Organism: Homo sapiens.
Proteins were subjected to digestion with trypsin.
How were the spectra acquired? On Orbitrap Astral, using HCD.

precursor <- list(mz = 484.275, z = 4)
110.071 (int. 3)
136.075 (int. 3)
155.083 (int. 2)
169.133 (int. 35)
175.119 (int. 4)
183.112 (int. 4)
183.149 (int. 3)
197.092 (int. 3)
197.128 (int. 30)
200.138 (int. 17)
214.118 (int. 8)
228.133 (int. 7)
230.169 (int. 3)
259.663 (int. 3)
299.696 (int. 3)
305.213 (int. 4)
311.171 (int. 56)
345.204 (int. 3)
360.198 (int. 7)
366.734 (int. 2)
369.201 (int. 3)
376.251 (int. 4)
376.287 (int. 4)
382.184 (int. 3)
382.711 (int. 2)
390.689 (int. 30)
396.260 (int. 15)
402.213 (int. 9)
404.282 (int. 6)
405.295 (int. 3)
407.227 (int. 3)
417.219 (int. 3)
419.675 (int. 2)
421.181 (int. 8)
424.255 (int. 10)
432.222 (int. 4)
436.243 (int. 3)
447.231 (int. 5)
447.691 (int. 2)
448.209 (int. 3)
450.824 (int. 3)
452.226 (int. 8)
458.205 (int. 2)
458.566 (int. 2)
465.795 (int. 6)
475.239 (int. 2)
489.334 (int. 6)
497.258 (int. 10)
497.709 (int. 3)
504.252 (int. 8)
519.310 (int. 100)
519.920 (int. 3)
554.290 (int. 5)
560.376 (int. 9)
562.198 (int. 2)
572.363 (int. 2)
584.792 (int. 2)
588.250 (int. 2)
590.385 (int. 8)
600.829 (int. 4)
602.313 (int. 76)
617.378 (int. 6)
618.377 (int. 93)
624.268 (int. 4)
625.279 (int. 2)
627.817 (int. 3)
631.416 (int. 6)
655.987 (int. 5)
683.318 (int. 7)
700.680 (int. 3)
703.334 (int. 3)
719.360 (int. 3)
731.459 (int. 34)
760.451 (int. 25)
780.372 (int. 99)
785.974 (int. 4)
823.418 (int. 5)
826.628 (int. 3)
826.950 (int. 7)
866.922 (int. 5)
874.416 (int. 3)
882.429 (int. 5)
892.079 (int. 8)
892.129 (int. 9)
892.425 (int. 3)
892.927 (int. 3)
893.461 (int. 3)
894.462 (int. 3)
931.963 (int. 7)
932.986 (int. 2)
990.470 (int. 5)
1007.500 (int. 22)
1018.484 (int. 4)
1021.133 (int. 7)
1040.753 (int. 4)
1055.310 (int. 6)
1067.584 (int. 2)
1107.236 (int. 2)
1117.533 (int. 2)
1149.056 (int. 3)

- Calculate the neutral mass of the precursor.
  The expression (m/z − 1.00728) × 4 evaluates to 1933.071 Da.

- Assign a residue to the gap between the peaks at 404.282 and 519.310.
  Gap of 115.028 observed, consistent with residue mass 115.027 for aspartate (D).

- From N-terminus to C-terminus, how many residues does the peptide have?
  Residue count: 15.

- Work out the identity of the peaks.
  y1: 175.119
y3: 360.198
y4: 497.258
y6: 683.318
y7: 780.372
y7²⁺: 390.689
y8: 893.461
y8²⁺: 447.231
y9: 1007.500
y9²⁺: 504.252
y11²⁺: 602.313
b1: 404.282
b2: 519.310
b3: 618.377
b4: 731.459
y9-NH3: 990.470
a1: 376.287
a3: 590.385
int(PG): 155.083
int(PV-CO): 169.133
int(PV): 197.128
int(NL-CO): 200.138
int(VN): 214.118
int(NL): 228.133
int(PVN): 311.171
int(PGEH): 421.181
int(IPVN): 424.255
immonium H: 110.071
intact tag: 305.213
y8 13C: 894.462

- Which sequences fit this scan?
  [TMTpro]-VDVIPVNLPGEHGQR
Assignment confidence: near certain

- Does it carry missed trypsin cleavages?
  No missed cleavages.

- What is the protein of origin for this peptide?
  Fibronectin (FN1, P02751), residues 939 to 953.

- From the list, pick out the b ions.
  b1, b2, b3 and b4.